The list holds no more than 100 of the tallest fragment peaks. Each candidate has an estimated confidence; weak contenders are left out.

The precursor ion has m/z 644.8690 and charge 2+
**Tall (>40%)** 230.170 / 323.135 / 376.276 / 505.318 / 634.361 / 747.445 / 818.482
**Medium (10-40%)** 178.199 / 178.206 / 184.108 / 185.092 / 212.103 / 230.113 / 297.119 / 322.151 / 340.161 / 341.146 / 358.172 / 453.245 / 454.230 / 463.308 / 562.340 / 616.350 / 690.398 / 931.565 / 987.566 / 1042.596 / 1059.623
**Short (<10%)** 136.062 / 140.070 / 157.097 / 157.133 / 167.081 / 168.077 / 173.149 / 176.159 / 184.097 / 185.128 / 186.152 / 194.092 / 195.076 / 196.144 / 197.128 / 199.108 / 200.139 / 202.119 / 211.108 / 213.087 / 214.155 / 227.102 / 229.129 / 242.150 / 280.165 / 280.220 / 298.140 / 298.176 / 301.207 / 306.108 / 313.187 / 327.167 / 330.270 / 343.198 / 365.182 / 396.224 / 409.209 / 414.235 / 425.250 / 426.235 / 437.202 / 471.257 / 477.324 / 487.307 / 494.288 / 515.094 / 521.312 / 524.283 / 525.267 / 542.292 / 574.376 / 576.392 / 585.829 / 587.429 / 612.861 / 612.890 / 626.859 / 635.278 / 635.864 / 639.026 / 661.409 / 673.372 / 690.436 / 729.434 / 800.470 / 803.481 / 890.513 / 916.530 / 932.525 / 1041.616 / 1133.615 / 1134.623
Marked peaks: 376.28 -> y1 +K[TMT6plex], 505.32 -> y2 +E, 634.36 -> y3 +E, 747.45 -> y4 +L, 818.48 -> y5 +A, 931.57 -> y6 +L, 1059.62 -> y7 +Q, 230.11 -> b2 +QT, 358.17 -> b3 +Q, 471.26 -> b4 +L, 542.29 -> b5 +A, 487.31 -> y2-18, 616.35 -> y3-18, 729.43 -> y4-18, 800.47 -> y5-18, 1041.62 -> y7-18, 1042.60 -> y7-17, 521.31 -> y7-18^2, 212.10 -> b2-18, 213.09 -> b2-17, 340.16 -> b3-18, 341.15 -> b3-17, 453.25 -> b4-18, 454.23 -> b4-17, 524.28 -> b5-18, 525.27 -> b5-17, 202.12 -> a2, 635.86 -> p-18^2, 157.13 -> LA-28 internal, 185.13 -> LA internal, 214.16 -> QL-28 internal, 242.15 -> QL internal, 313.19 -> QLA internal, 343.20 -> TQL internal, 414.24 -> TQLA internal, 230.17 -> cleaved tag
Matches: {"QTQLALEEK[TMT6plex]": "confident"}
Modified residues: a TMT 6/10/11-plex tag on K9 | Formula: C53[13C]4H98N13[15N]O19 | Calculated mass: 1287.7237 Da | Precursor error: -0.2 ppm | Intensity explained: 65% | Cleavages seen: 7 of 8 | Protein's organism: Mus musculus | Neutral mass: 1287.723 Da | Order taken from the database: Q1-T2

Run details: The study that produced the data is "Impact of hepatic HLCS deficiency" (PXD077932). The material is from Mus musculus. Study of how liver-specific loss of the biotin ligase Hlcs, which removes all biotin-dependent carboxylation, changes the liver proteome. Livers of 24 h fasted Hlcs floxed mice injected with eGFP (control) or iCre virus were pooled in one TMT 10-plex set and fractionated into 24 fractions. Recorded for this sample: run type: fraction series; material: liver; genotype: Hlcs floxed; time: 24 h fasted; tmt mix: eGFP-injected control and iCre-injected Hlcs liver knockout; fraction: 7. Protease for the digest: trypsin. Instrument: Orbitrap Fusion Lumos (fragmentation by HCD).